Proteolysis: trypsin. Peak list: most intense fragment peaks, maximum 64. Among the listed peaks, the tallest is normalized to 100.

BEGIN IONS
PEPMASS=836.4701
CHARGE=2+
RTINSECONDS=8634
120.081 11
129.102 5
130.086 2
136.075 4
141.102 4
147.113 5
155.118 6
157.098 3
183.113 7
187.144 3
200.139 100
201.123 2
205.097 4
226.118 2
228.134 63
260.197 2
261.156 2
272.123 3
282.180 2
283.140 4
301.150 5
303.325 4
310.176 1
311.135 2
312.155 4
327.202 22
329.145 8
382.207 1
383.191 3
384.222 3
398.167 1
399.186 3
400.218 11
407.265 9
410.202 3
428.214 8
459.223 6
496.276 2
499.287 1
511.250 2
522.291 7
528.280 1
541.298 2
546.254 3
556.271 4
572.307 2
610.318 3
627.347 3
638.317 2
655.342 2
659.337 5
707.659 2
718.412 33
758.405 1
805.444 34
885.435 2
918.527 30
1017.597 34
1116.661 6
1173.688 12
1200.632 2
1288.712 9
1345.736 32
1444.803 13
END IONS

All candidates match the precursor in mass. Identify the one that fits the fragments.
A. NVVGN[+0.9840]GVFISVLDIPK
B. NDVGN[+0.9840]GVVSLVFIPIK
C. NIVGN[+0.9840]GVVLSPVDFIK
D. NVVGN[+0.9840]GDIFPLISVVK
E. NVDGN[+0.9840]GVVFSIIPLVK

It's C: NIVGN[+0.9840]GVVLSPVDFIK. Matched fragment ions of the b and y series: 1 for A, 3 for B, 18 for C, 1 for D and 2 for E.

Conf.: very strong, 99%
Ions assigned: 120.08 [imm(F)] | 129.10 [y1-H2O] | 130.09 [y1-NH3] | 147.11 [y1] | 157.10 [int VG] | 183.11 [int LS-H2O] | 200.14 [a2] | 201.12 [int LS] | 228.13 [b2] | 260.20 [y2] | 272.12 [int VGN[+0.9840]] | 310.18 [b3-NH3] | 312.16 [int PVD] | 327.20 [b3] | 329.15 [int VGN[+0.9840]G] | 384.22 [b4] | 399.19 [int SPVD] | 407.27 [y3] | 459.22 [int PVDF] | 522.29 [y4] | 528.28 [a6] | 556.27 [b6] | 572.31 [int PVDFI] | 627.35 [a7] | 638.32 [b7-NH3] | 655.34 [b7] | 718.41 [y6] | 805.44 [y7] | 918.53 [y8] | 1017.60 [y9] | 1116.66 [y10] | 1173.69 [y11] | 1288.71 [y12] | 1345.74 [y13] | 1444.80 [y14]